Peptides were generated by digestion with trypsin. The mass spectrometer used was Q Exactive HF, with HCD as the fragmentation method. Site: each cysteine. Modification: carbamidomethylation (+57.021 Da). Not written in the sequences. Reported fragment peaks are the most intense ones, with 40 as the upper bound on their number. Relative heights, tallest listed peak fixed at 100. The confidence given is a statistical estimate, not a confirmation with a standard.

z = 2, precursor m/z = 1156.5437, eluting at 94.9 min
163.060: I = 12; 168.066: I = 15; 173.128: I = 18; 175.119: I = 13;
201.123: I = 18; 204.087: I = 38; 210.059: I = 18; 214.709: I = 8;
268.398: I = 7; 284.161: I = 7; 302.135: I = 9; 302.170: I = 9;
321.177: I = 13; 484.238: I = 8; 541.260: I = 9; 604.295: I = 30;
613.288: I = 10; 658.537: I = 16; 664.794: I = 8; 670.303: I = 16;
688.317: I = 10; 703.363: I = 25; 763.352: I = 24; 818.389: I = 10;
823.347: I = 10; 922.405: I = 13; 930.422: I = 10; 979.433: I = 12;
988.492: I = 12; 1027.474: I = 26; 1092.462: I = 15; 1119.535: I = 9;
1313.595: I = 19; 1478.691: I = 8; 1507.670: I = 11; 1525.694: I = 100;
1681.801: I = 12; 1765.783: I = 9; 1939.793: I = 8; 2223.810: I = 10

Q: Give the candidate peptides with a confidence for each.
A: TVTAEEGVPDGHMGLDVGPESSK
Confidence: 99%

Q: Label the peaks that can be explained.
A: y3 321.177; y6 604.295; y7 703.363; y8 818.389; y10 988.492; y11 1119.535; y15 1525.694; y15^2+ 763.352; y17 1681.801; b2 201.123; b3 302.170; b7 688.317; y15-H2O 1507.670; b3-H2O 284.161; b5-H2O 484.238; b6-H2O 613.288; b7-H2O 670.303; a2 173.128; internal TAE 302.135